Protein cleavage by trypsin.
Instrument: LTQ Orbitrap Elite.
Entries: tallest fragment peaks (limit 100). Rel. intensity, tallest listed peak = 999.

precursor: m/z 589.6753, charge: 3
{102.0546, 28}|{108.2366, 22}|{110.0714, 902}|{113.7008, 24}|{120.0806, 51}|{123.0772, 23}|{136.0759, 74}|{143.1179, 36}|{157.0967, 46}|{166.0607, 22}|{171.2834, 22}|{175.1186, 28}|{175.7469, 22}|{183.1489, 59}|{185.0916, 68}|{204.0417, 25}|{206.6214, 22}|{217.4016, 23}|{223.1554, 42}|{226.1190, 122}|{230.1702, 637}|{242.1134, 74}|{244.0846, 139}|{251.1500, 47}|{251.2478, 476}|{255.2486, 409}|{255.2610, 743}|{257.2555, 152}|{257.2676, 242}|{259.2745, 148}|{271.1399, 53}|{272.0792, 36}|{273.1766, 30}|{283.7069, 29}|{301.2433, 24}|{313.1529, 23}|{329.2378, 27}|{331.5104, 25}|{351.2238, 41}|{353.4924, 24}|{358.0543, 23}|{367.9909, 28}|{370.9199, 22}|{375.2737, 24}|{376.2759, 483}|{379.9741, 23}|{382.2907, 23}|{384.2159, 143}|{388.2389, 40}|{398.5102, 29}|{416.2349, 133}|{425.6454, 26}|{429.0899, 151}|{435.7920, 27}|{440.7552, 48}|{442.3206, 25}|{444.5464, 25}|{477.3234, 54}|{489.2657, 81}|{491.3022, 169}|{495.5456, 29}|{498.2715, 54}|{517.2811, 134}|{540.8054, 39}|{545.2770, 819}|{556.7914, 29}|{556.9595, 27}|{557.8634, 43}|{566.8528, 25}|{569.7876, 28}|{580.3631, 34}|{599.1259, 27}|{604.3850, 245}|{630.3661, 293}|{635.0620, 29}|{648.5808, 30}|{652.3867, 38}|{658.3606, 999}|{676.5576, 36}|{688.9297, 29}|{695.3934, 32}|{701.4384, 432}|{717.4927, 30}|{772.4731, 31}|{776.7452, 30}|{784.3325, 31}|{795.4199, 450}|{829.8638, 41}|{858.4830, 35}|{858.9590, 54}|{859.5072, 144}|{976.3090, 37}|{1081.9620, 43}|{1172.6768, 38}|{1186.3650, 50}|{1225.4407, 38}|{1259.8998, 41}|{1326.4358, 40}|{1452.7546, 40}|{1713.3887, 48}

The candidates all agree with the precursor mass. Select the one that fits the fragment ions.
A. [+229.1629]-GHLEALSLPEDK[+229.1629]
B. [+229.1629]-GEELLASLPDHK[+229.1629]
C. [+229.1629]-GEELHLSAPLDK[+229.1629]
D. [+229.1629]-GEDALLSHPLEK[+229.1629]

Selected: C, [+229.1629]-GEELHLSAPLDK[+229.1629]. Tally of matched b and y ions: 2 for A, 4 for B, 12 for C and 2 for D.

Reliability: 99%
Fragment assignments:
mz,ion
658.3606,b4+
110.0714,Imm-H
545.2770,b3+
230.1702,tag ion
376.2759,y1+
795.4199,b5+
701.4384,y4+
630.3661,a4+
604.3850,y3+
491.3022,y2+
859.5072,y6+
517.2811,a3+
416.2349,b2+
489.2657,b7-H2O++
498.2715,b7++
251.1500,LH internal
223.1554,LH-CO internal
351.2238,y4++
388.2389,a2+
772.4731,y5+
102.0546,Imm-E